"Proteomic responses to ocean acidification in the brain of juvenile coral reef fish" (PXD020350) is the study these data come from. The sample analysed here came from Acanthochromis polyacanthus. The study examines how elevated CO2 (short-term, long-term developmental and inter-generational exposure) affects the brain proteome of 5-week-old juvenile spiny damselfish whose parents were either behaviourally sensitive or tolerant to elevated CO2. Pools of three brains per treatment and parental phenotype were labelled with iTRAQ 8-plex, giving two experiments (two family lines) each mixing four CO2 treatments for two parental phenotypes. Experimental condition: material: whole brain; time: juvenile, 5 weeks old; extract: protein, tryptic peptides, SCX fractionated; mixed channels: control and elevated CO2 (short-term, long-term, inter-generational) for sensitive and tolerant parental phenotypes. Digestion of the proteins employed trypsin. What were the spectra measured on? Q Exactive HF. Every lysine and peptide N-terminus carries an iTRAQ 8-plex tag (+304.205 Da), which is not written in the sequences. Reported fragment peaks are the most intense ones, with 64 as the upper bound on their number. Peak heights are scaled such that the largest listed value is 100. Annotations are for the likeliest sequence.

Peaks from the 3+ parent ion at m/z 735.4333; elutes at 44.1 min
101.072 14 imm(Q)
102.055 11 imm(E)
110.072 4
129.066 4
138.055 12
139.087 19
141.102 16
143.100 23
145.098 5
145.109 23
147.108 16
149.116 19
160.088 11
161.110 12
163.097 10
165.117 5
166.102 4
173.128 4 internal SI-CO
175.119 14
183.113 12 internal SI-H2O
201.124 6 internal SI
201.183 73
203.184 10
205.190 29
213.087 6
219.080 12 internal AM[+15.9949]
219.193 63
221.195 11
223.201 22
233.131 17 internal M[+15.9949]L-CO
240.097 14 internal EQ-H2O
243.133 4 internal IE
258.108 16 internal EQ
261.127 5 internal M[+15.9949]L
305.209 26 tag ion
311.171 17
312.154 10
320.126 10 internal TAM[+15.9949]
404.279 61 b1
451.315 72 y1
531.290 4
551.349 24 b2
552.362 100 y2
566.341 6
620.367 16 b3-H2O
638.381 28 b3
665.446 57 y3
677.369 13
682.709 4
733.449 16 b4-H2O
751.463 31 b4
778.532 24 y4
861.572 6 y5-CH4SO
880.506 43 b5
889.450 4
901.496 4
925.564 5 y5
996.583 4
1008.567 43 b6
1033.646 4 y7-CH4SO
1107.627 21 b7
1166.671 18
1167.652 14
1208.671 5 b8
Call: VFSIEQVTAM[+15.9949]LLTK
Probability correct: 99%
PTMs: oxidation on M10 | Error: +1.5 ppm | Protein: Heat shock protein 4b (A0A3Q1GC59) | Position in protein: 111-124 | Neutral mass: 2203.278 Da | Order not fixed by the main ion series: none